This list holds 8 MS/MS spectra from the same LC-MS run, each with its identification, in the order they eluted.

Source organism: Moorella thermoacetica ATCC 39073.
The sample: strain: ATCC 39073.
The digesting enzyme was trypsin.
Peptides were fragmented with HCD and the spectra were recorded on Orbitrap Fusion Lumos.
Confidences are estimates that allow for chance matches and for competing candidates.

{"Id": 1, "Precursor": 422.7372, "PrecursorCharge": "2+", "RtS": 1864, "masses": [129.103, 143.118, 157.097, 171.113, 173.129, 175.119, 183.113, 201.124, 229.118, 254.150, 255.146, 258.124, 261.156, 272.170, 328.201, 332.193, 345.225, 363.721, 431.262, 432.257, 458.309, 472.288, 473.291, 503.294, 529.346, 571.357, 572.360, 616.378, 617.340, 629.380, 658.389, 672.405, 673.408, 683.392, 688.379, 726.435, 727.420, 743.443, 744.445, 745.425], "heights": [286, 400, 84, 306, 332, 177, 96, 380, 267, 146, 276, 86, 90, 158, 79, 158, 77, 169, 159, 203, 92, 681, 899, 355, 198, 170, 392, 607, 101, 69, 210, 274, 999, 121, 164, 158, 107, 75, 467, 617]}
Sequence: GVAWVAGGK
Conf.: 90%
Not ruled out: none
Calculated mass: 843.4603 Da
Measured neutral mass: 843.460 Da
Peaks accounted for:
129.103	a2
157.097	b2
261.156	y3
332.193	y4
431.262	y5
617.340	y6
688.379	y7
Likely co-fragmented peptide: VATVSLPR [z=2] - b2 171.113, y1 175.119, y2 272.170, y4 472.288, y5 571.357, y6 672.405, y7 743.443

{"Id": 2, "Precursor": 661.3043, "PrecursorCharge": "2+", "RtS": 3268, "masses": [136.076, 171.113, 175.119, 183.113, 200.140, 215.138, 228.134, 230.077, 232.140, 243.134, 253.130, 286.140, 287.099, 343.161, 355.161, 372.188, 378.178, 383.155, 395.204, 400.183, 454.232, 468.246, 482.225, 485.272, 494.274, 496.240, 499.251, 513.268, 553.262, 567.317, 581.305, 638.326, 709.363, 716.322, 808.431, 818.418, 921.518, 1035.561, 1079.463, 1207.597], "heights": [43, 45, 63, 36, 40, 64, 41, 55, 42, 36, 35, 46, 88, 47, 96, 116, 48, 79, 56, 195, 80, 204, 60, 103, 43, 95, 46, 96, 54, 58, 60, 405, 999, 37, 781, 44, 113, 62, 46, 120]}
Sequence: LEESFYGYEGK
Conf.: 90%
Not ruled out: none
Calculated mass: 1320.5874 Da
Measured neutral mass: 1320.594 Da
Peaks accounted for:
136.076	imm(Y)
215.138	a2
243.134	b2
496.240	y4
553.262	y5
716.322	y6
1079.463	y9
Likely co-fragmented peptide: IGDNLVAGSVYGR [z=2] - b2 171.113, y1 175.119, y2 232.140, b3 286.140, y3 395.204, b4 400.183, y4 494.274, b5 513.268, y5 581.305, y6 638.326, y7 709.363, y8 808.431, y9 921.518, y10 1035.561

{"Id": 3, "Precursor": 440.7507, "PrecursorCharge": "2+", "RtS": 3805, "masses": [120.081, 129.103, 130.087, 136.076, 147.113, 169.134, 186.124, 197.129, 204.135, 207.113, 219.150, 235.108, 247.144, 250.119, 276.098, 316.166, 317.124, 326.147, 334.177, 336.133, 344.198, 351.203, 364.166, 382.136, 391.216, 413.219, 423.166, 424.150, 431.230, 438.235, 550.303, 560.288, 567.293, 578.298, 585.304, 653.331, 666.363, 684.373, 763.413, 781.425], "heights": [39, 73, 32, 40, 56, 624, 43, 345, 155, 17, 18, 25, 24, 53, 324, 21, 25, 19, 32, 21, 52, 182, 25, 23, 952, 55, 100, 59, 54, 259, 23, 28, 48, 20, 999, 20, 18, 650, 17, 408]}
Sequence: VPVFSFGK
Conf.: 99%
Not ruled out: none
Calculated mass: 879.4854 Da
Measured neutral mass: 879.487 Da
Peaks accounted for:
120.081	imm(F)
129.103	y1-H2O
130.087	y1-NH3
147.113	y1
169.134	a2
186.124	y2-H2O
197.129	b2
204.135	y2
207.113	internal FS-CO
219.150	internal VF-CO
235.108	internal FS
247.144	internal VF
334.177	y3-NH3
344.198	internal PVF
351.203	y3
391.216	y7++
431.230	internal PVFS
438.235	y4
567.293	y5-H2O
578.298	internal PVFSF
585.304	y5
666.363	y6-H2O
684.373	y6
763.413	y7-H2O
781.425	y7

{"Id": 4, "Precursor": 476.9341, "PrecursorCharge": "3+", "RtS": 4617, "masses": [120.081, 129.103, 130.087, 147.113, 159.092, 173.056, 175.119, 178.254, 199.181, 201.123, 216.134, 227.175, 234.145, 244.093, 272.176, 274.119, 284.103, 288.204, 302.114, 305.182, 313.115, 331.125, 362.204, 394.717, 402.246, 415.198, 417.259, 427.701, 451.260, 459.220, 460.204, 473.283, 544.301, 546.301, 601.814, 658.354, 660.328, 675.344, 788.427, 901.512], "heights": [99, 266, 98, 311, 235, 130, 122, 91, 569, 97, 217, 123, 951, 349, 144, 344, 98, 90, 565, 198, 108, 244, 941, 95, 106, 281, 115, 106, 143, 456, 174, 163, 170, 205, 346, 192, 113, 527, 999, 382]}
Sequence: LLDWILEENRK
Conf.: 99%
Not ruled out: none
Calculated mass: 1427.7773 Da
Measured neutral mass: 1427.780 Da
Peaks accounted for:
129.103	y1-H2O
130.087	y1-NH3
147.113	y1
159.092	imm(W)
199.181	a2
227.175	b2
244.093	internal EN
274.119	internal DW-CO
302.114	internal DW
394.717	y6++
415.198	internal LDW
417.259	y3
451.260	y7++
544.301	y8++
546.301	y4
601.814	y9++
658.354	y10++
675.344	y5
788.427	y6
901.512	y7

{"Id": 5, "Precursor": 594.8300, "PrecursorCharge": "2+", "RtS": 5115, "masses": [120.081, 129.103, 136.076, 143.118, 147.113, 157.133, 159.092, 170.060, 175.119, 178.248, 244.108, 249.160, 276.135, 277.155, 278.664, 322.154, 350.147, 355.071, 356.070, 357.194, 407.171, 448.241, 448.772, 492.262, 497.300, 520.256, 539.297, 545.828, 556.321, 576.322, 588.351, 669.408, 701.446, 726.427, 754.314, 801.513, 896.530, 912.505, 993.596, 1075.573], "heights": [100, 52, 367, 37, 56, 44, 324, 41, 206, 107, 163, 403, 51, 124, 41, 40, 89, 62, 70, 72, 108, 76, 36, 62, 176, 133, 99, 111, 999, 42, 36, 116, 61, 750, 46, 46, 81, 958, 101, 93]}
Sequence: IYWGLPGNLR
Conf.: 99%
Not ruled out: none
Calculated mass: 1187.6451 Da
Measured neutral mass: 1187.645 Da
Peaks accounted for:
136.076	imm(Y)
159.092	imm(W)
175.119	y1
244.108	internal WG
249.160	a2
277.155	b2
278.664	y5++
357.194	internal WGL
407.171	internal YWG
448.241	y8-NH3++
492.262	a4
520.256	b4
539.297	y5-NH3
556.321	y5
669.408	y6
726.427	y7
912.505	y8
1075.573	y9

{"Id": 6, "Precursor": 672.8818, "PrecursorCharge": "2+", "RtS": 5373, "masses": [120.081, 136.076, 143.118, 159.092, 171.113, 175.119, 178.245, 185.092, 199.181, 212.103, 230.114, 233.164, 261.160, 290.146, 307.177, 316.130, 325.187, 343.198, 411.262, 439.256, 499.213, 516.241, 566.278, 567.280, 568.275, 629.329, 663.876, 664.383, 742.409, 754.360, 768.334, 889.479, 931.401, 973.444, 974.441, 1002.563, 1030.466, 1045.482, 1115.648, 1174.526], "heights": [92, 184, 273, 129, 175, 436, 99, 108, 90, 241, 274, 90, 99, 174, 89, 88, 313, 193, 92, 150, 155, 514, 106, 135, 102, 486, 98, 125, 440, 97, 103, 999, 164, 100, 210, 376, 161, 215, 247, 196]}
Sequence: QTLIFIIPEDR
Conf.: 99%
Not ruled out: none
Calculated mass: 1343.7449 Da
Measured neutral mass: 1343.749 Da
Peaks accounted for:
120.081	imm(F)
175.119	y1
212.103	b2-H2O
230.114	b2
233.164	internal IF-CO
261.160	internal IF
290.146	y2
325.187	b3-H2O
343.198	b3
439.256	b4-NH3
499.213	y4-NH3
516.241	y4
629.329	y5
663.876	precursor-H2O++
664.383	precursor-H2O++ M+1
742.409	y6
889.479	y7
1002.563	y8
1115.648	y9

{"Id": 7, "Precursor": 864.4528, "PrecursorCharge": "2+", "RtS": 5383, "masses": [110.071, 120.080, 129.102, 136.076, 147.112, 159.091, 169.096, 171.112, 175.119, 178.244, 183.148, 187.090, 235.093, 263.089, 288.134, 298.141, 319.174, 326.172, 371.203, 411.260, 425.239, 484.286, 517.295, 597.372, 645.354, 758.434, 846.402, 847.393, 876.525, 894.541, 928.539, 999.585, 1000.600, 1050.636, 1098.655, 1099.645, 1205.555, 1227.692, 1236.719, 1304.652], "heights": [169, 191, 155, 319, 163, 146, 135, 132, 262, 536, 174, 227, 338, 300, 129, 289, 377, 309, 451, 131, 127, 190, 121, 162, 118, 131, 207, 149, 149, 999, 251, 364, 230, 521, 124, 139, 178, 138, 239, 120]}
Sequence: MSNPAEVAGLLQGEALK
Conf.: 90%
Not ruled out: none
Calculated mass: 1726.8924 Da
Measured neutral mass: 1726.891 Da
Peaks accounted for:
129.102	y1-H2O
147.112	y1
517.295	y5
645.354	y6
758.434	y7
928.539	y9
999.585	y10
1098.655	y11
1227.692	y12

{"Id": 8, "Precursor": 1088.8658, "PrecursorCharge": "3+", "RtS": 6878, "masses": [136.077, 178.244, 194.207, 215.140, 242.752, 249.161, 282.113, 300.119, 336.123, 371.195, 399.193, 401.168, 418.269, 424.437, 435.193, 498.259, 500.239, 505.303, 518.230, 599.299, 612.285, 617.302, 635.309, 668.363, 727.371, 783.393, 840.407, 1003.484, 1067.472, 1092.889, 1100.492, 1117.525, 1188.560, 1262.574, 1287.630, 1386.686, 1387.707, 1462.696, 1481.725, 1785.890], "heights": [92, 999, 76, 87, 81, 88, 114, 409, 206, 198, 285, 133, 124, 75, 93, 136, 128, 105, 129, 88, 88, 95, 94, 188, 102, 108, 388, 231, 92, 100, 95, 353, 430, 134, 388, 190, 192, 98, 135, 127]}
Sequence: YGDVTVTLGGESTVTPSDVVVANYGDYSASLK
Conf.: 90%
Not ruled out: none
Calculated mass: 3263.5721 Da
Measured neutral mass: 3263.576 Da
Peaks accounted for:
136.077	imm(Y)
215.140	internal TL
300.119	internal PSD
336.123	b3
399.193	internal PSDV
401.168	internal TPSD
418.269	y4
435.193	b4
498.259	internal PSDVV
505.303	y5
518.230	b5-H2O
617.302	b6-H2O
635.309	b6
668.363	y6
783.393	y7
840.407	y8
1003.484	y9
1100.492	y10-NH3
1117.525	y10
1188.560	y11
1262.574	b13-H2O
1287.630	y12
1386.686	y13
1462.696	b15-H2O